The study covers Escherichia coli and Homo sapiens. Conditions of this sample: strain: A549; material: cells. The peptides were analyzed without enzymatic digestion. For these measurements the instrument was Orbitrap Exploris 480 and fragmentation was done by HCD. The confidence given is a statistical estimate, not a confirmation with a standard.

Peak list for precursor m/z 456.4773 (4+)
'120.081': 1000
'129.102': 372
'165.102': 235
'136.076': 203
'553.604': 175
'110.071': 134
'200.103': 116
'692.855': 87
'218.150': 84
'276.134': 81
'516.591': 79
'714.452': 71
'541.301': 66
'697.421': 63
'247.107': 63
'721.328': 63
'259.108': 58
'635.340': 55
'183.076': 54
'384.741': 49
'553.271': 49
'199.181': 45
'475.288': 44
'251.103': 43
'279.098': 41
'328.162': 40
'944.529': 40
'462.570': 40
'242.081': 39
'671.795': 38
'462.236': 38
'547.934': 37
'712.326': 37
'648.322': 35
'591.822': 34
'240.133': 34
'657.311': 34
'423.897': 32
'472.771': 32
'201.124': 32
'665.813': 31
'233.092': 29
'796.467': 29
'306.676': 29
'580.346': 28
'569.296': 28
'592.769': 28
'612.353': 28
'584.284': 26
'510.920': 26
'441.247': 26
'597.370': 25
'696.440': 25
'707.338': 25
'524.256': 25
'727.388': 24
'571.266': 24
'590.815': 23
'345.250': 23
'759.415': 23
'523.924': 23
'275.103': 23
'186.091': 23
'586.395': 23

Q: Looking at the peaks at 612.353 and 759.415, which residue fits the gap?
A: The interval measures 147.062 and matches phenylalanine (F), residue mass 147.068.

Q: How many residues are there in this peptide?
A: The peptide has 16 residues.

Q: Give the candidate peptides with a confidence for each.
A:
#1 FQYDSTHGKFHGTVKA - 0.99

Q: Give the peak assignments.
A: 110.071 imm. H, 120.081 imm. F, 136.076 imm. Y, 201.124 y2-NH3, 218.150 y2, 251.103 internal-YD-CO, 259.108 b2-NH3, 276.134 b2, 279.098 internal-YD, 306.676 y6^2, 423.897 y12^3, 462.236 y13^3, 462.570 y13^3 13C, 472.771 y9^2, 475.288 y5, 516.591 y14^3, 541.301 y10^2, 591.822 y11^2, 612.353 y6, 635.340 y12^2, 692.855 y13^2, 759.415 y7, 944.529 y9
Probable second peptide in the scan: AQQIQKVV [z=2] - 200.103 b2, 328.162 b3, 345.250 y3, 441.247 b4, 586.395 y5, 714.452 y6, 796.467 b7